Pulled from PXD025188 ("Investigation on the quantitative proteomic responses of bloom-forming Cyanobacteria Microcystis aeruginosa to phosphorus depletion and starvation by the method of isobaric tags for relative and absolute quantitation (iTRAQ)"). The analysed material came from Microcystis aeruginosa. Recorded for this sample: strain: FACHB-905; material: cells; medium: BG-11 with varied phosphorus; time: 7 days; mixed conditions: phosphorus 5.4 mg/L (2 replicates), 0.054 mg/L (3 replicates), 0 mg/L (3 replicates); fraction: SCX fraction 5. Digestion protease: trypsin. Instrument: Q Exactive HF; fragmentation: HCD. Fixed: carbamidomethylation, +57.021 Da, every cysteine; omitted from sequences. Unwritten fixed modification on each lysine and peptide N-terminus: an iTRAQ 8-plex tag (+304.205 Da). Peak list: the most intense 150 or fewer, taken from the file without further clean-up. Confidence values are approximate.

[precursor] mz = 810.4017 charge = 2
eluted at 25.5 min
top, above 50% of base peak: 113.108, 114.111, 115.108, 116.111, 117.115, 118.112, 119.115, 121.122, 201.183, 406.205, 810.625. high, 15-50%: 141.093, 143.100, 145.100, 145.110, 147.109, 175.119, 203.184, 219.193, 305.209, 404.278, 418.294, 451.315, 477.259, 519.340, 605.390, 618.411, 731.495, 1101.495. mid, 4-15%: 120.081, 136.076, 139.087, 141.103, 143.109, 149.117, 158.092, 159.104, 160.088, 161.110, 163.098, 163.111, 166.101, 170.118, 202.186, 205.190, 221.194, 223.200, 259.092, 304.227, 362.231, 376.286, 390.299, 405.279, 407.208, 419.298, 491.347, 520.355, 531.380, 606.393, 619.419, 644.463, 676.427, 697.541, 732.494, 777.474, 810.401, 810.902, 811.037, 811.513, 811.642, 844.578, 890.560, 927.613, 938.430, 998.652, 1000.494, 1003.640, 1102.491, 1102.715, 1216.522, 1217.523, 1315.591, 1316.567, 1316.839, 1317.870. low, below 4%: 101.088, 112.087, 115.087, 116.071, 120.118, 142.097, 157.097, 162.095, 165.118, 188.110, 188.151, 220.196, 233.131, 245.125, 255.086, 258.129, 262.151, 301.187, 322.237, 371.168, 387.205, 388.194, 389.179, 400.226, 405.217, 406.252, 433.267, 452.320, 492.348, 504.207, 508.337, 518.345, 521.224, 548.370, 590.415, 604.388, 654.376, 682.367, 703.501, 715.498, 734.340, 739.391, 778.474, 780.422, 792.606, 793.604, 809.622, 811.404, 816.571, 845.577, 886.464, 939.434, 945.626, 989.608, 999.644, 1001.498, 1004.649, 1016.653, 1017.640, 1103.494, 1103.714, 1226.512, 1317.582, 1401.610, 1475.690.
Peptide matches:
1. VDYGFNVDGSSR [very strong, 99%]
Modified residues: only the fixed ones
Elemental formula: C63[13C]7H106N19[15N]O24
Monoisotopic mass: 1618.7894 Da
Mass error: -0.3 ppm
Share of listed intensity explained: 48%
Backbone bonds with an ion: 10 of 11
Taxon: Microcystis aeruginosa
Measured neutral mass: 1618.789 Da
Residues the ladder does not order: G9-S10
Fragment assignments:
  112.09 immonium R-17
  113.11 reporter
  114.11 reporter
  115.11 reporter
  116.11 reporter
  117.12 reporter
  118.11 reporter
  119.12 reporter
  120.12 reporter
  121.12 reporter
  136.08 immonium Y
  158.09 y1-17
  175.12 y1
  245.13 y2-17
  262.15 y2
  305.21 tag ion
  376.29 a1
  388.19 y4-18
  389.18 y4-17
  404.28 b1
  405.28 b1 isotope
  406.21 y4
  407.21 y4 isotope
  504.21 y5-17
  521.22 y5
  654.38 a3
  682.37 b3
  734.34 y7
  739.39 b4
  810.40 precursor^2+
  810.90 precursor^2+ isotope
  811.40 precursor^2+ 2nd isotope
  886.46 b5
  938.43 y9
  939.43 y9 isotope
  1000.49 b6
  1001.50 b6 isotope
  1101.50 y10
  1102.49 y10 isotope
  1103.49 y10 2nd isotope
  1216.52 y11
  1217.52 y11 isotope